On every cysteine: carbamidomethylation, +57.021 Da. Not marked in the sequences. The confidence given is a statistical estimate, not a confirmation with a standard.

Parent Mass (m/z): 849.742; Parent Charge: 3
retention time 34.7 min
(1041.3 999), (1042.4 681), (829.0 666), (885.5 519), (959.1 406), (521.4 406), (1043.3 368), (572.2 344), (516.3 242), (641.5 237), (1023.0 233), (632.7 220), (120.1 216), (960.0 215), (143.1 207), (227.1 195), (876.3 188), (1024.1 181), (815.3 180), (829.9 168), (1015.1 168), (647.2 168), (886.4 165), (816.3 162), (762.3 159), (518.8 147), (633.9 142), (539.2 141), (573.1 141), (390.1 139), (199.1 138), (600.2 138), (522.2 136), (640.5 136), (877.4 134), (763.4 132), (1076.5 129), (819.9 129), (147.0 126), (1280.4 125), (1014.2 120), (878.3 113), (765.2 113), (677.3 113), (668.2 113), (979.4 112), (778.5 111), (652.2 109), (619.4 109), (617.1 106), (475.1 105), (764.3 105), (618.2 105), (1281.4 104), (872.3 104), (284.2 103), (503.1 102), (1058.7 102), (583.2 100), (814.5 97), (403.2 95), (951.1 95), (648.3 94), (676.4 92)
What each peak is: 120.1 imm(F); 147.0 y1; 403.2 b3; 516.3 b4; 518.8 b8(2+); 521.4 y8(2+); 539.2 y4; 583.2 b9(2+); 647.2 b5; 648.3 b5 iso1; 652.2 y5; 762.3 b6; 815.3 y6; 876.3 b7; 877.4 b7 iso1; 951.1 y15(2+); 1041.3 y8; 1042.4 y8 iso1; 1280.4 b10; 1281.4 b10 iso1
Plausible peptides:
- RVFIMDNCEDLIPEYLNFMK (prob. 99%)
Chemical formula: C114H175N27O33S3; Calculated mass: 2546.2008 Da; Explained intensity: 37%; Backbone bonds with an ion: 13 of 19; Organism: Drosophila melanogaster; Precursor neutral mass: 2546.204 Da

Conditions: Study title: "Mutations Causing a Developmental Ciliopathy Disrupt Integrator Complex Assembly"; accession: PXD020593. Species in the dataset: Drosophila melanogaster and Homo sapiens. Sample details: strain: S2. Proteolysis: trypsin. The mass spectrometer was Orbitrap Fusion. Expect fragment mass errors of up to 0.5 m/z.